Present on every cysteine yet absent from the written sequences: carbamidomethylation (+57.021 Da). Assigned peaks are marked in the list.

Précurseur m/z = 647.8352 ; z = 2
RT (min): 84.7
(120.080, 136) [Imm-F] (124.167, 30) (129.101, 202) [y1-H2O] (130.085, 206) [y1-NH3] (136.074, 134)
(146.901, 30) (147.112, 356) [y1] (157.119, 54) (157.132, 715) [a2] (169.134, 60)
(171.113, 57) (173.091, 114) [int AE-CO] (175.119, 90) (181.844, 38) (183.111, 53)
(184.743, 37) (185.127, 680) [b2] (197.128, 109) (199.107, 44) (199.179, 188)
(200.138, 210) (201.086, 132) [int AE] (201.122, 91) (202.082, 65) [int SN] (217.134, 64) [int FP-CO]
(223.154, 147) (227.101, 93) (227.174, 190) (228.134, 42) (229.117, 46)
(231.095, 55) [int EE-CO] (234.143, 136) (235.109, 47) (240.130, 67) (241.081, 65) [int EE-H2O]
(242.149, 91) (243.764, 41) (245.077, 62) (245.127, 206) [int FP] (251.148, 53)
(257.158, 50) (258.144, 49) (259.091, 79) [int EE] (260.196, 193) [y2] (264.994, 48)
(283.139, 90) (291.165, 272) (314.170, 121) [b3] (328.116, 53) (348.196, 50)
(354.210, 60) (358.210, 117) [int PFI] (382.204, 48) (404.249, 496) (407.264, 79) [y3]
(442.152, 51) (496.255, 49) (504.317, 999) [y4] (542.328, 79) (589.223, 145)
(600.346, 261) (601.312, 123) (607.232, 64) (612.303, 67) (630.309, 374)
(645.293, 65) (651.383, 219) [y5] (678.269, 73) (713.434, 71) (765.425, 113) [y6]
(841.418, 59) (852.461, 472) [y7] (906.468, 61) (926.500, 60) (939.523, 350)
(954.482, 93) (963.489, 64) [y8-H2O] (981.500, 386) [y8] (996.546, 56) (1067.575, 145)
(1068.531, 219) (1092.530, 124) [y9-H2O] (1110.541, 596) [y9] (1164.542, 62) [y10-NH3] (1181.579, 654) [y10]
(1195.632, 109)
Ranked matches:
  IAEESNFPFIK, 0.99
Chemical formula: C61H91N13O18
Calculated mass: 1293.6605 Da
Share of listed intensity explained: 55%
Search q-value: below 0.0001
From protein: Vesicle-fusing ATPase (NSF, P46459)
Protein positions: 556-566
Order not fixed by the main ion series: none

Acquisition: The sample was taken from Homo sapiens. Recorded for this sample: material: retinal pigment epithelium, organelle-enriched fraction; clinical group: early AMD (Minnesota Grading System stage 2). Proteolytic enzyme: trypsin. Analysis was carried out on Orbitrap Fusion Lumos.